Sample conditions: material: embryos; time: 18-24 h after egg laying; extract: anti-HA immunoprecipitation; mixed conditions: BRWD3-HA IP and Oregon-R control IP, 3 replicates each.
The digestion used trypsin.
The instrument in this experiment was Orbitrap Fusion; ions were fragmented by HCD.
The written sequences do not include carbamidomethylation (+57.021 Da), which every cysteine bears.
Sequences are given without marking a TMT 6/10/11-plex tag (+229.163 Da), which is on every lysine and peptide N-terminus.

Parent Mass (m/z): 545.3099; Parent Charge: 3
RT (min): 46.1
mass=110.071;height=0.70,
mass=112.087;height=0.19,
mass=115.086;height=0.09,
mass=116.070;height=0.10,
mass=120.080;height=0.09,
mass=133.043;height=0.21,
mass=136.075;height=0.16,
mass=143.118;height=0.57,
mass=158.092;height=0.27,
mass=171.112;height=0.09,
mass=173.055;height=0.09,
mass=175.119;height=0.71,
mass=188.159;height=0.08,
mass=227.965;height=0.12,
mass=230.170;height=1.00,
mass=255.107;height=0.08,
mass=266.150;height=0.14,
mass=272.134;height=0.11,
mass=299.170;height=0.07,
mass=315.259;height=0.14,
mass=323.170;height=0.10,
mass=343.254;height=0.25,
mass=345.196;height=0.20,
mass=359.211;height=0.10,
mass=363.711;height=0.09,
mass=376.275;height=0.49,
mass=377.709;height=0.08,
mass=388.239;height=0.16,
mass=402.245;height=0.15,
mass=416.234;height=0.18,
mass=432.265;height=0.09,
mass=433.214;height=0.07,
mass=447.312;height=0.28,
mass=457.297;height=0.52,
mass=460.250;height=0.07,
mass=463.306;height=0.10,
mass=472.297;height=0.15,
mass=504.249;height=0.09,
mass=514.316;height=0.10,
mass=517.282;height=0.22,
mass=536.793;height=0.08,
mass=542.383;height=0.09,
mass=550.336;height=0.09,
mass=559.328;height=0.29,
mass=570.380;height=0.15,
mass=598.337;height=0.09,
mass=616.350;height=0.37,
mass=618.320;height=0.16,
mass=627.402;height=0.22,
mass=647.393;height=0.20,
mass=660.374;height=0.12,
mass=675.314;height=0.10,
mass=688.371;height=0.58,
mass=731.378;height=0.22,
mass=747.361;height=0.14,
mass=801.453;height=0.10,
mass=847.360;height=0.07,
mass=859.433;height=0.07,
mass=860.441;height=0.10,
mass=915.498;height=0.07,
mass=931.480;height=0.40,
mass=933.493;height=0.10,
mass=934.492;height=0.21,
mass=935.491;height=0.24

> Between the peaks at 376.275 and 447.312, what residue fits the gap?
The step is 71.037; alanine (A) has residue mass 71.037 and matches it.

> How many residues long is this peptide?
Its length is 12 residues.

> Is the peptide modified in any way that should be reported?
No, none.

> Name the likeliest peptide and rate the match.
ELSGDQASAVAK - 99%

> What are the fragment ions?
y1 at 376.275, y2 at 447.312, b1 at 359.211, b2 at 472.297, b3 at 559.328, b4 at 616.350, b5 at 731.378, b6 at 859.433, b4-18 at 598.337, intact tag at 230.170

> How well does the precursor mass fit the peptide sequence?
The computed m/z is 545.3102; the error is therefore -0.6 ppm.

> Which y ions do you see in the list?
y1 and y2.

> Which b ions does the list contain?
b1, b2, b3, b4, b5 and b6.